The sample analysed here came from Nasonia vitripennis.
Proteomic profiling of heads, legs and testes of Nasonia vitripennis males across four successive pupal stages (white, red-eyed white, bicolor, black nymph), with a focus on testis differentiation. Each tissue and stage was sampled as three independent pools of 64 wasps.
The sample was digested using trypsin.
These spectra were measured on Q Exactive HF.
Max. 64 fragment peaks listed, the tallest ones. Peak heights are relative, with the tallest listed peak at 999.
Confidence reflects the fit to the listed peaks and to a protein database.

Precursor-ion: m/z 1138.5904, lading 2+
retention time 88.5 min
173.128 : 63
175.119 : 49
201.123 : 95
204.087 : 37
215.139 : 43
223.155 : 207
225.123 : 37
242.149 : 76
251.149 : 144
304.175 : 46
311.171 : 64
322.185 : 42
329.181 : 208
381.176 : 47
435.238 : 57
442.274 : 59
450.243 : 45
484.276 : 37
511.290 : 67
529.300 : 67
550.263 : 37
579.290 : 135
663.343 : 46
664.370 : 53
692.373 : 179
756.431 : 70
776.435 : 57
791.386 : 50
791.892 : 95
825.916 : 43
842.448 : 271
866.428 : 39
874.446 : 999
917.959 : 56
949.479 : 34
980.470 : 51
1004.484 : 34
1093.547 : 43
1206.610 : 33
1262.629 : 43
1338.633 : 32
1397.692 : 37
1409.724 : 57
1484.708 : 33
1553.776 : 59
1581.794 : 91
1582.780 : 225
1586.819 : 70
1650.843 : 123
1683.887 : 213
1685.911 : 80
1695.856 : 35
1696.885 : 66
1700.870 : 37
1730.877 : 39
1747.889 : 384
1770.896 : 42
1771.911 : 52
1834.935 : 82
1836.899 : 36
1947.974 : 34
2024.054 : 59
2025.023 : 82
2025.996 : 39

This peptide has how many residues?
It has 20 residues.

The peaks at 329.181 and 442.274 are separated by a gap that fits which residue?
It works out to 113.093, which fits leucine or isoleucine (L/I) (residue mass 113.084).

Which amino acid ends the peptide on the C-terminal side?
Residue: arginine (R).

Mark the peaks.
a2 (173.128); y1 (175.119); b2 (201.123); int LQ (242.149); b3-H2O (311.171); b3 (329.181); y3 (435.238); b4 (442.274); b5-H2O (511.290); b5 (529.300); y4 (550.263); y5 (663.343); y6 (776.435); y14(2+) (825.916); y15-CH4SO(2+) (842.448); y15(2+) (874.446); y16(2+) (917.959); y11 (1409.724); y13 (1553.776); y14 (1650.843); y15-CH4SO (1683.887); y15-NH3 (1730.877); y15 (1747.889); y16 (1834.935); y17 (1947.974)

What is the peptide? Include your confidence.
SLQLSPPGSFNMQIILDM(+15.99)LR [99%]

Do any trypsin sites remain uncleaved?
Missed cleavages: none.

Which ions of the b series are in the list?
b2, b3, b4 and b5.